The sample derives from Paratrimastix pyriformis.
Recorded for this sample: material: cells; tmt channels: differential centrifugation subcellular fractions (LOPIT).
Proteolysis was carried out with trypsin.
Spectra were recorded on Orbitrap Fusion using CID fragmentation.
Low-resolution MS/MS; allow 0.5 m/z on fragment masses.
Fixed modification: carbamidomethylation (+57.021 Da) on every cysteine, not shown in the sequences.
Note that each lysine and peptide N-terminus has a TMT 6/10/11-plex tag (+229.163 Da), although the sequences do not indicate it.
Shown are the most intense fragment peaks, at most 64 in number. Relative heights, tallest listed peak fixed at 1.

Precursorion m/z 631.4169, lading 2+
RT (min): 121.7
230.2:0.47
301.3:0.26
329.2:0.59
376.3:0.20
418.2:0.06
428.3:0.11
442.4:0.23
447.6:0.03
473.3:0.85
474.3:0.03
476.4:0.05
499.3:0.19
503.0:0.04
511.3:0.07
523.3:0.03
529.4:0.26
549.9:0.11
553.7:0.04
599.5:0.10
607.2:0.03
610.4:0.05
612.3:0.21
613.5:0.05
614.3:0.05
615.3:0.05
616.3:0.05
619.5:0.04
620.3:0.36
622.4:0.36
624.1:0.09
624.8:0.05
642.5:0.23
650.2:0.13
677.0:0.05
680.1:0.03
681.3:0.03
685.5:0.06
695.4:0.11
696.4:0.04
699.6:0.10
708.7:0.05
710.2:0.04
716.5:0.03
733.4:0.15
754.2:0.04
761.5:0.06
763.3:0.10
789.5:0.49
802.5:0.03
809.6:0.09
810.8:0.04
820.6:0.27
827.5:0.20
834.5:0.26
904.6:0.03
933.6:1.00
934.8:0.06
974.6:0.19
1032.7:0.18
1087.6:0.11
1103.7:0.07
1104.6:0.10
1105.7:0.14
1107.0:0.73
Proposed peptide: VLSLFPK
Posterior probability: 99%
Formula: C56[13C]8H106N10[15N]2O13; Theoretical neutral mass: 1260.8211 Da; Explained intensity: 53%; Bond coverage: 6 of 6; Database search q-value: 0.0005; Order not fixed by the main ion series: none
Identified fragments: {"y6": 933.6, "y2": 473.3, "b1": 329.2, "b5": 789.5, "y3": 620.3, "parent-18(2+)": 622.4, "y5": 820.6, "b3": 529.4, "a1": 301.3, "b2": 442.4, "b4": 642.5, "y1": 376.3, "y4": 733.4, "b3-18": 511.3, "a5": 761.5, "y2 iso1": 474.3, "y4-17": 716.5, "y5-18": 802.5}